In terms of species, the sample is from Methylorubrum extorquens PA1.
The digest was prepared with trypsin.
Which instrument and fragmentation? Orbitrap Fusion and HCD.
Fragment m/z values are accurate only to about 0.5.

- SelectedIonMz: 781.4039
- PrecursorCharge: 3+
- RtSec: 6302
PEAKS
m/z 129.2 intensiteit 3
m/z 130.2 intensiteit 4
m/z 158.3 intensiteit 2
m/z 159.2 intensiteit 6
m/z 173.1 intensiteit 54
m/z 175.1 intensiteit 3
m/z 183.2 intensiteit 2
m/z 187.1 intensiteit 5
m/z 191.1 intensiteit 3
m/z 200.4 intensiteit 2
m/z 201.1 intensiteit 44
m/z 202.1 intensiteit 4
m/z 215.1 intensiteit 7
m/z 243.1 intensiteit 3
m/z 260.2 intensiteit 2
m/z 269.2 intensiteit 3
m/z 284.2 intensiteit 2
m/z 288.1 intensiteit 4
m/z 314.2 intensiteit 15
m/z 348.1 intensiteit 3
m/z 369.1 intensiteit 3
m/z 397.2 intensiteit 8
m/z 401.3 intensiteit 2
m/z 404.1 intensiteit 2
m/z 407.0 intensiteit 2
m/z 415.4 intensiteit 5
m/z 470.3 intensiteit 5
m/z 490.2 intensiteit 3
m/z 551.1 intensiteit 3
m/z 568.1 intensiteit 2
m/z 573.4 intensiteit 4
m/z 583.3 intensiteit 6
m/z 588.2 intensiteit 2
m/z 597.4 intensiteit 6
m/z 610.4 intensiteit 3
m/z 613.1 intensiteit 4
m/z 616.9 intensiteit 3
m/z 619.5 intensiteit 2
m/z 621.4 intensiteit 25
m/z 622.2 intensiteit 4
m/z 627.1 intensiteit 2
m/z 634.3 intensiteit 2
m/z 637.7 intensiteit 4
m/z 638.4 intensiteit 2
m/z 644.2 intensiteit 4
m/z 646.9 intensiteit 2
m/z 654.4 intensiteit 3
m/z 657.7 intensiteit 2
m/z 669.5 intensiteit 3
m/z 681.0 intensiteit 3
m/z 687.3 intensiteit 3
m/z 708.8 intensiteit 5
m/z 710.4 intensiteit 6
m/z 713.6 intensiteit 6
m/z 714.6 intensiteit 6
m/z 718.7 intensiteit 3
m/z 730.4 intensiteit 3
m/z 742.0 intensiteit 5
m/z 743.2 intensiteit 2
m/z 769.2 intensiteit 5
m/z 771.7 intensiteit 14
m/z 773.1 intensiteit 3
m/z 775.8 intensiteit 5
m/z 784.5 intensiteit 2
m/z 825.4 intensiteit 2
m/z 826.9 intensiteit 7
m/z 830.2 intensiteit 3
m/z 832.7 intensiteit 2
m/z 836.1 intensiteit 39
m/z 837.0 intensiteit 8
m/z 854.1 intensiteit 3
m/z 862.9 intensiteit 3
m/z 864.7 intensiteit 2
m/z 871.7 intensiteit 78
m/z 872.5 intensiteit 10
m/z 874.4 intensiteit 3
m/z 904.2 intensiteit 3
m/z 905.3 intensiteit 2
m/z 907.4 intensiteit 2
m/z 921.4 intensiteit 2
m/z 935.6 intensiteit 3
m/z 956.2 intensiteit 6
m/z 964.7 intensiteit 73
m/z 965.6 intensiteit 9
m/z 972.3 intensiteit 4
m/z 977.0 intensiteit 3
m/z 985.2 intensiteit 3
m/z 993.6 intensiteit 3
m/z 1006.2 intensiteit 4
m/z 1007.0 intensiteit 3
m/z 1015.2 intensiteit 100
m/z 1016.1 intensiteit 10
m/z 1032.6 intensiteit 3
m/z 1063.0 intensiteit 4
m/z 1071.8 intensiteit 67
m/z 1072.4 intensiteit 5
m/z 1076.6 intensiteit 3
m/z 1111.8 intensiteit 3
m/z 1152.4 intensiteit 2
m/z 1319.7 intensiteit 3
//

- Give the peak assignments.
  175.1 is y1 +R, 597.4 is y5, 710.4 is y6 +I, 825.4 is y7 +D, 621.4 is y10^2 +IFR, 771.7 is y13^2 +NAD, 836.1 is y14^2 +E, 871.7 is y15^2 +A, 964.7 is y16^2 +W, 1015.2 is y17^2 +T, 1071.8 is y18^2 +I, 201.1 is b2 +TV, 314.2 is b3 +I, 415.4 is b4 +T, 654.4 is b6-18, 173.1 is a2, 159.2 is W immonium

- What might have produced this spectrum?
  TVITWAENADIFRDIGFAFR [0.99]

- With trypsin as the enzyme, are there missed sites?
  Count: 1. Location: after R13.

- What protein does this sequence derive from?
  Cobaltochelatase subunit CobS (cobS, A0A1S1NV46), residues 271 to 290.